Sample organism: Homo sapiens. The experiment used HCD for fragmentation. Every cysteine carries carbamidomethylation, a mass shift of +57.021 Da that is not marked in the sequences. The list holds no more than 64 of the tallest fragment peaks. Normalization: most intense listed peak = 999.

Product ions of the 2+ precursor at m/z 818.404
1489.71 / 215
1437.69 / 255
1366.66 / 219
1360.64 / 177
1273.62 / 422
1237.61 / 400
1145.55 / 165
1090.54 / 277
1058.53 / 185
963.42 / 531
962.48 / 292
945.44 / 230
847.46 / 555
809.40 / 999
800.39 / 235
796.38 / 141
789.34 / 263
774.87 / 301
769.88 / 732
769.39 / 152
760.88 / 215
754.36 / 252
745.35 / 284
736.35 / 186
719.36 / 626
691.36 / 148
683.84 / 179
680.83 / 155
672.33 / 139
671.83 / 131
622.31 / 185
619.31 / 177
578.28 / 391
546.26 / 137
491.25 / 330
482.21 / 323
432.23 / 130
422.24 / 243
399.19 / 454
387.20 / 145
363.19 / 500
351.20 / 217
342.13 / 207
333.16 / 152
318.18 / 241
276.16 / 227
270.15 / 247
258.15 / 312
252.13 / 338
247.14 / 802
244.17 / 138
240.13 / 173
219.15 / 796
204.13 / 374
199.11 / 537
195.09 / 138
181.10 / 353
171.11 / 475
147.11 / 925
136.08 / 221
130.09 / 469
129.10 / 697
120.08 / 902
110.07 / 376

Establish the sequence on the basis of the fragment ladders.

The 2+ precursor ion, m/z 818.404, has neutral mass 1634.793 Da.

y fragments, read from the C-terminus, starting with one water and one proton (19.018):
y1 147.11: +128.09 = K
y2 276.16: +129.05 = E
y3 363.19: +87.03 = S
y 491.25: +128.06 = perhaps Q, or A + G (order unknown)
y 578.28: +87.03 = S
y 691.36: +113.08 = L/I
y 847.46: +156.10 = R
y 962.48: +115.02 = D
y 1090.54: +128.06 = Q
y 1237.61: +147.07 = F
y 1366.66: +129.05 = E
y 1437.69: +71.03 = A
Taking the last y ion from MH+ leaves 198.11 = perhaps P + T (order unknown)

b-ion ladder, read starting at the N-terminus, from a single proton (1.007):
b2 199.11: +198.10 = perhaps P + T (order unknown)
b3 270.15: +71.04 = A
b4 399.19: +129.04 = E
b5 546.26: +147.07 = F
b7 789.34: +243.08 = perhaps D + Q, or E + N (order unknown)
b8 945.44: +156.10 = R
b9 1058.53: +113.09 = L/I
b10 1145.55: +87.02 = S
b 1273.62: +128.07 = perhaps Q, or A + G (order unknown)
b 1360.64: +87.02 = S
How far from the last b ion to MH+ minus water? 257.15 = perhaps E + K, or R + T (order unknown)

Together the steps give {198.10}AEFQDRLS{128.07}SEK, with each open stretch written as its mass. L is written for L/I.

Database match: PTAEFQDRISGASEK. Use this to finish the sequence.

- PT: calculated 198.100, observed 198.10
- GA: calculated 128.059, observed 128.07
Calculated mass 1634.790 Da; observed 1634.793 Da.

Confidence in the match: 99%
Assignments: 120.08 F immonium; 129.10 y1-H2O; 130.09 y1-NH3; 147.11 y1; 171.11 a2; 181.10 b2-H2O; 199.11 b2; 252.13 b3-H2O; 258.15 y2-H2O; 270.15 b3; 276.16 y2; 363.19 y3; 399.19 b4; 491.25 y5; 546.26 b5; 578.28 y6; 619.31 y11²⁺; 671.83 b13-H2O²⁺; 672.33 b13-NH3²⁺; 680.83 b13²⁺; 683.84 y12²⁺; 691.36 y7; 719.36 y13²⁺; 736.35 b14-H2O²⁺; 745.35 b14²⁺; 760.88 y14-H2O²⁺; 769.88 y14²⁺; 789.34 b7; 809.40 precursor-H2O²⁺; 847.46 y8; 945.44 b8; 962.48 y9; 1058.53 b9; 1090.54 y10; 1145.55 b10; 1237.61 y11; 1273.62 b12; 1360.64 b13; 1366.66 y12; 1437.69 y13; 1489.71 b14